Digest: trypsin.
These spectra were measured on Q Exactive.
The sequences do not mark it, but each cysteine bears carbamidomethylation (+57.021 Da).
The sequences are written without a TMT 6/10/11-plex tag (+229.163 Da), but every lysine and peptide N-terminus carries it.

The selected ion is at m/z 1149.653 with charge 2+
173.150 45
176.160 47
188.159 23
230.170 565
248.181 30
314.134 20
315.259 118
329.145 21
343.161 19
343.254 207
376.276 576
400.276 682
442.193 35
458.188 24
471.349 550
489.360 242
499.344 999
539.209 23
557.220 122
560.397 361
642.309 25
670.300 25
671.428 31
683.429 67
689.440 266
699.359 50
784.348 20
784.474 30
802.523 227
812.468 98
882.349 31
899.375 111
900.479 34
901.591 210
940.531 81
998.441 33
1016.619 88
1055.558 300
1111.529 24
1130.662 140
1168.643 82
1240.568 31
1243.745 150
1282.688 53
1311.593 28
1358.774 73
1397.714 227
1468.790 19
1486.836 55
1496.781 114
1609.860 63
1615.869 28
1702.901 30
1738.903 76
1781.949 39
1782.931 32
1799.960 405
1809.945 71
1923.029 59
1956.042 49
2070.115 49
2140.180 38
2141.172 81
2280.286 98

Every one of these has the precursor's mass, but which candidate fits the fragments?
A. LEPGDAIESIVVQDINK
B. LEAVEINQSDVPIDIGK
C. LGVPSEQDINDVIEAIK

C
Counting the matched b and y ions gives 4 for A, 4 for B and 31 for C.

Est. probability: 99%
Peak assignments:
376.28: y1
489.36: y2
560.40: y3
689.44: y4
802.52: y5
901.59: y6
1016.62: y7
1130.66: y8
1243.75: y9
1358.77: y10
1486.84: y11
1615.87: y12
1702.90: y13
1799.96: y14
900.48: y14++
1956.04: y16
343.25: b1
400.28: b2
499.34: b3
683.43: b5
812.47: b6
940.53: b7
1055.56: b8
1168.64: b9
1282.69: b10
1397.71: b11
1496.78: b12
1609.86: b13
1738.90: b14
1809.95: b15
1923.03: b16
671.43: y4-H2O
1781.95: y14-H2O
1782.93: y14-NH3
315.26: a1
471.35: a3
784.47: a6
1468.79: a12
314.13: int. PSE
329.15: int. NDV
343.16: int. DIN
442.19: int. PSEQ
458.19: int. DIND
557.22: int. PSEQD
670.30: int. PSEQDI
230.17: tag ion